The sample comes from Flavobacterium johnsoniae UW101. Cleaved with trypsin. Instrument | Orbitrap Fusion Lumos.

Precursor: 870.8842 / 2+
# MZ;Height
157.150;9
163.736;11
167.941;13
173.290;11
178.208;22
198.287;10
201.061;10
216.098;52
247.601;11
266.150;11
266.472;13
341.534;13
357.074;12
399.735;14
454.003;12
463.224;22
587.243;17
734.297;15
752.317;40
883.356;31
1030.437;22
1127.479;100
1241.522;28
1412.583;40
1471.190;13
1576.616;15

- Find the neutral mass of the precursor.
  By the relation M = (m/z − 1.00728) × 2, M is 1739.754 Da.

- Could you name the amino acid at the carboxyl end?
  Arginine, R.

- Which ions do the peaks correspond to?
  463.22	y_4
752.32	y_7 +SSD
883.36	y_8 +M
1127.48	y_10 +PF
1241.52	y_11 +N
1412.58	y_13 +GN
216.10	b_2 +TN

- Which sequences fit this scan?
  TNIGNNPFMSSDSSNR
Chance of being right: 99%
Could also be: none

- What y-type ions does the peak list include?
  y4, y7, y8, y10, y11 and y13.

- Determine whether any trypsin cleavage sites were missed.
  None were missed.